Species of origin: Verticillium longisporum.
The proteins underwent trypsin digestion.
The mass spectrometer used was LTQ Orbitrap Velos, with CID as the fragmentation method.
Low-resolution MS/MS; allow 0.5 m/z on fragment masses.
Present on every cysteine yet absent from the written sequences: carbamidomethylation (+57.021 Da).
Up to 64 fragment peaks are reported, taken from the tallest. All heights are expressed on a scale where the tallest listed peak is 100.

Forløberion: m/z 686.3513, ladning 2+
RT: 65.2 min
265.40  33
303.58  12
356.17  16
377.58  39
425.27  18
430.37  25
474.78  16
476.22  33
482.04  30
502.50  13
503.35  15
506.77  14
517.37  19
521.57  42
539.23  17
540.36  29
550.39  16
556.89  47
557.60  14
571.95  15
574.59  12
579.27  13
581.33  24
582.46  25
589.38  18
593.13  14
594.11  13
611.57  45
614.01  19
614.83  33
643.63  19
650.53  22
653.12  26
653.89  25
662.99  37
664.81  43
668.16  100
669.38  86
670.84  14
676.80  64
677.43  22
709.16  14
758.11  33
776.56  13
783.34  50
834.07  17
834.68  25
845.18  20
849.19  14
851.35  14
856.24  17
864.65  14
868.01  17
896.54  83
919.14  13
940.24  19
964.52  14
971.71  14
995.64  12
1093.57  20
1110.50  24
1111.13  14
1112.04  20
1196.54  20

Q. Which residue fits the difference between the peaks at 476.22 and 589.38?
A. The two peaks differ by 113.16; this matches leucine or isoleucine (L/I), residue mass 113.08.

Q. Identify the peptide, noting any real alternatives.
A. NFDVIFDFLNK, secure

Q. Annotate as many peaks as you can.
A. 356.17 = y3-H2O | 476.22 = b4 | 503.35 = y4-H2O | 521.57 = y4 | 589.38 = b5 | 677.43 = precursor-H2O++ | 783.34 = y6 | 851.35 = b7 | 896.54 = y7 | 995.64 = y8 | 1093.57 = b9-H2O or y9-NH3 | 1110.50 = y9

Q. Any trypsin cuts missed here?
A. No site was missed.

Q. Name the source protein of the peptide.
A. Peptidase M14 domain-containing protein (BN1723_012384, A0A0G4LHD7), residues 222 to 232.

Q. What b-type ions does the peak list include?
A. b4, b5 and b7.

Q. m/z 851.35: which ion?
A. Ion: b7. m/z: 851.35. Corresponds to the first 7 residues (NFDVIFD), charge 1+.